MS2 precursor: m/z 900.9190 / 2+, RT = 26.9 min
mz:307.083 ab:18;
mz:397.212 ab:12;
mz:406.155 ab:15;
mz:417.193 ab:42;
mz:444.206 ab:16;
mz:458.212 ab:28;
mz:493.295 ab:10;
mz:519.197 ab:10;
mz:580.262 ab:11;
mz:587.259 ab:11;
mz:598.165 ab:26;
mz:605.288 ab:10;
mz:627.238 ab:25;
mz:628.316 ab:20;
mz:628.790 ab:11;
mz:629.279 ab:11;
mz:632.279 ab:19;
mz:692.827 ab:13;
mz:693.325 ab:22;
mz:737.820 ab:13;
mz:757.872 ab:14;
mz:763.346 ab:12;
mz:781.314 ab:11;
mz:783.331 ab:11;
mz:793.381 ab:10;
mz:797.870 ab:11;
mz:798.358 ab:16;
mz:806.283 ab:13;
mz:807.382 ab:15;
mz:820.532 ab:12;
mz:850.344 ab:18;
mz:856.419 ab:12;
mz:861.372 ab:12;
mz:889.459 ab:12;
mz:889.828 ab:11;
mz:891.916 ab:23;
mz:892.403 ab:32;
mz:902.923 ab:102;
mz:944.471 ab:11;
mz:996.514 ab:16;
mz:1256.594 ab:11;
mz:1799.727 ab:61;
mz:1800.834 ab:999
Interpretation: STDLQSPESVEHLC[+57.0215]AK (good)
Modified residues: carbamidomethylation on C14
Elemental formula: C74H121N21O29S
Monoisotopic mass: 1799.8360 Da
Share of listed intensity explained: 12%
Precursor neutral mass: 1799.823 Da
Matched peaks:
417.193 → b4
892.403 → prec-NH3²⁺
891.916 → prec-H2O²⁺
628.316 → y5
632.279 → b6
798.358 → y14-NH3²⁺
692.827 → y12²⁺
856.419 → y7
783.331 → b14-H2O²⁺
628.790 → y11²⁺
797.870 → y14-H2O²⁺
1256.594 → y11

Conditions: Protein digestion was performed with trypsin.